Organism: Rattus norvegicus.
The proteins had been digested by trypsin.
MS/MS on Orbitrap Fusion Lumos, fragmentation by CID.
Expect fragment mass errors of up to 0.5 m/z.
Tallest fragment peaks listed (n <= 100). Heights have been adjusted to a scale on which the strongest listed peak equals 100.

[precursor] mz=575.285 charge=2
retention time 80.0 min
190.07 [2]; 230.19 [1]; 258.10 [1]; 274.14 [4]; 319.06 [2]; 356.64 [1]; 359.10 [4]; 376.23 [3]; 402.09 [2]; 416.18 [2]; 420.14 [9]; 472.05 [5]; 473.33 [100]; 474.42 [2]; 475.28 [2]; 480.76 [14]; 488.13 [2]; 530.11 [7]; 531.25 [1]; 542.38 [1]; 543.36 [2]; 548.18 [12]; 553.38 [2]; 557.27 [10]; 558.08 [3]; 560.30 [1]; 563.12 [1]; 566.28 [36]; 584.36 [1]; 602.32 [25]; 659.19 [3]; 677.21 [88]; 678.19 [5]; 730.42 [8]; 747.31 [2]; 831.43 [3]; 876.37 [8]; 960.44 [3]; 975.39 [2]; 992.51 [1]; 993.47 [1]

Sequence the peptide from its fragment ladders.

Precursor at m/z 575.285 and 2+, hence neutral mass 1148.555 Da.

With water plus a proton (19.018) as the starting point, the y ladder from the C-terminus reads:
y1 376.23: +357.21 = K(+229.16)
y2 473.33: +97.10 = P
y3 602.32: +128.99 = E
y4 730.42: +128.10 = Q
y5 831.43: +101.01 = T
y6 960.44: +129.01 = E
Step from the last y ion to MH+: 189.12 = an unresolved gap

Take a proton (1.007) as the start and read the b series from the N-terminus:
b 420.14: +419.13 = an unresolved gap
b 548.18: +128.04 = Q
b 677.21: +129.03 = E
Taking water and the last b ion from MH+ leaves 454.34 = a gap consistent with K(+229.16) + P

Together the steps give (189.12 Da)ETQEPK(+229.16), with each open stretch written as its mass.

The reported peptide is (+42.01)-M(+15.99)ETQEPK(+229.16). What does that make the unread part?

(+42.01)-M(+15.99) weighs 189.046, for the gap of 189.12.
Its calculated mass is 1148.559 Da, and the precursor gives 1148.555.

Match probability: 0.99
Peak assignments: y1-17 at 359.10, y1 at 376.23, b3 at 420.14, y2 at 473.33, y2 iso1 at 474.42, y6(2+) at 480.76, b4-18 at 530.11, b4-18 iso1 at 531.25, b4 at 548.18, p-18(2+) at 566.28, y3 at 602.32, b5-18 at 659.19, b5 at 677.21, b5 iso1 at 678.19, y4 at 730.42, y5 at 831.43, y6 at 960.44